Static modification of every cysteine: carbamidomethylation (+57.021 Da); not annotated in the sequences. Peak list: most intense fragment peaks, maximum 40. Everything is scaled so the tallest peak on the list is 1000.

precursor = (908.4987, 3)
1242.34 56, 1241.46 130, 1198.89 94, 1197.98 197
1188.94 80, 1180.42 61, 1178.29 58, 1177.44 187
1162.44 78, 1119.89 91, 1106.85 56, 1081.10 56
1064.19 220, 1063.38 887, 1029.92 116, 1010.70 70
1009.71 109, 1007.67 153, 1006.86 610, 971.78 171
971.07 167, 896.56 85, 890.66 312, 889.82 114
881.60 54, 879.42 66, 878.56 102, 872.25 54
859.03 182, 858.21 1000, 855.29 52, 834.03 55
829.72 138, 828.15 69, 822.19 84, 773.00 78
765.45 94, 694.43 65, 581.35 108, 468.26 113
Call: ELQDIIAILGLDELSEEDRLIVAR 90%
Modified residues: none | Chemical formula: C119H203N31O41 | Calculated mass: 2722.4753 Da | Explained intensity: 67% | Organism: Chlamydomonas reinhardtii | Order not shown by the fragments: E1-L2, D12-E16, E17-R24
What each peak is: 468.26 b4-H2O | 581.35 b5-H2O | 694.43 b6-H2O | 765.45 b7-H2O | 773.00 y13++ | 828.15 y22+++ | 829.72 y14++ | 858.21 y15++ | 878.56 b8-H2O | 879.42 b8-H2O M+1 | 896.56 b8 | 971.07 y17++ | 971.78 y8 | 1006.86 y18++ | 1009.71 b9 | 1010.70 b9 M+1 | 1063.38 y19++ | 1119.89 y20++ | 1177.44 y21++ | 1241.46 y22++

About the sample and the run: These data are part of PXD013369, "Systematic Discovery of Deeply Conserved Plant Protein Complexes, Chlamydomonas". The sample was prepared from Chlamydomonas reinhardtii. Sample details: run type: fraction series; strain: UTEX 2337 (cell wall-less); material: whole cells; extract: nuclear extract (CelLytic PN kit); method: size exclusion fractionation (BioSep-SEC-s4000), Orbitrap Fusion; fraction: 27. Peptides were generated by digestion with trypsin. The fragment scans are low resolution (about ±0.5 m/z).